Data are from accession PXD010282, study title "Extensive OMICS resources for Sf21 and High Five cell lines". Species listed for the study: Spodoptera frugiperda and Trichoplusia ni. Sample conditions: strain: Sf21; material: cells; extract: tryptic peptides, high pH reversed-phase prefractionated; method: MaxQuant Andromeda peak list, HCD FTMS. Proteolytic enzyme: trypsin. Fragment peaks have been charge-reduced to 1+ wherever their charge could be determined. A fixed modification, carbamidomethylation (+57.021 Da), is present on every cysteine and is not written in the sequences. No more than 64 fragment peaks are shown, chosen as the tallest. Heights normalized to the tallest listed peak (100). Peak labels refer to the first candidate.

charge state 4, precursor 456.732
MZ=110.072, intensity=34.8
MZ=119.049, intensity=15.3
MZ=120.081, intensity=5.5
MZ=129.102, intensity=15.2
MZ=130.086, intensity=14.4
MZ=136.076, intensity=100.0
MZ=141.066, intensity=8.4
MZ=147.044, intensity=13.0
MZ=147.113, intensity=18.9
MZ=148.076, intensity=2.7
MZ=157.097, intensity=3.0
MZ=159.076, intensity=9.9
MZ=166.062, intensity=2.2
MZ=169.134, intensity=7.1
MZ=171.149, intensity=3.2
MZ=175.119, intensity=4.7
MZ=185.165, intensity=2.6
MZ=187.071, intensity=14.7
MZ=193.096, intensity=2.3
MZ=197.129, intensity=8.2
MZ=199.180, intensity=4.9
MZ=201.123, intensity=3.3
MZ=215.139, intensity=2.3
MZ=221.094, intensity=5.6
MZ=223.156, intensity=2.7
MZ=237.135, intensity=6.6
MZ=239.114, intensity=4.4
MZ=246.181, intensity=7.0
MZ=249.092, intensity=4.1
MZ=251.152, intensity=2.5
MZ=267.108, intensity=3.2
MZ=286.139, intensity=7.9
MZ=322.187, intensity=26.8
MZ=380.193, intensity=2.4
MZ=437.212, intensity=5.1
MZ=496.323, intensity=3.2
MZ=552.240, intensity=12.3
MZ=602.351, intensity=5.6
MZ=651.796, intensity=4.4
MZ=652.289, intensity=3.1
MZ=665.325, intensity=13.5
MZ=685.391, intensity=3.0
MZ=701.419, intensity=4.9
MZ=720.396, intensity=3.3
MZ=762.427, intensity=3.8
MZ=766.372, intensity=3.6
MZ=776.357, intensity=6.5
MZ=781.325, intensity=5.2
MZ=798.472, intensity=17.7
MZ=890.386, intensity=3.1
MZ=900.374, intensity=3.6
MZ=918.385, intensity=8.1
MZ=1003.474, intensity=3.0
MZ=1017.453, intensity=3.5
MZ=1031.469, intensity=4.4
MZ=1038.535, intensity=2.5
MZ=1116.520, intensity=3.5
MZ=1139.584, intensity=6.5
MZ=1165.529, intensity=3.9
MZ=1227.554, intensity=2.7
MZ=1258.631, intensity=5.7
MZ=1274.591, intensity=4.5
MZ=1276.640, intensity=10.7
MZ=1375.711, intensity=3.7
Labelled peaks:
* 147.113 = y1
* 246.181 = y2
* 496.323 = y4
* 762.427 = y6
* 1038.535 = y8
* 1139.584 = y9
* 1276.640 = y10
* 1375.711 = y11
* 221.094 = b2
* 129.102 = y1-H2O
* 130.086 = y1-NH3
* 1258.631 = y10-H2O
* 193.096 = a2
* 159.076 = internal GE-CO
* 187.071 = internal GE
* 223.156 = internal HI-CO
* 237.135 = internal VH
* 239.114 = internal HT
* 251.152 = internal HI
* 267.108 = internal EH
* 286.139 = internal GEV
* 380.193 = internal EHI
* 110.072 = imm. H
* 120.081 = imm. F
* 136.076 = imm. Y
Proposed peptide: YGEVVHTFEHEHIVK
Assignment confidence: near certain, 99%
Mods: none; Chemical formula: C84H122N22O24; Theoretical neutral mass: 1822.9002 Da; Cleavages seen: 9 of 14; Protein match: Serine-threonine kinase receptor-associated protein (LOC118264082, A0A2H1VA67); Location: 91-105; Species: Spodoptera frugiperda; Observed mass: 1822.899 Da; Stretches of unproven order: Y1-G2, E3-V4, F8-E9, H10-E11, H12-I13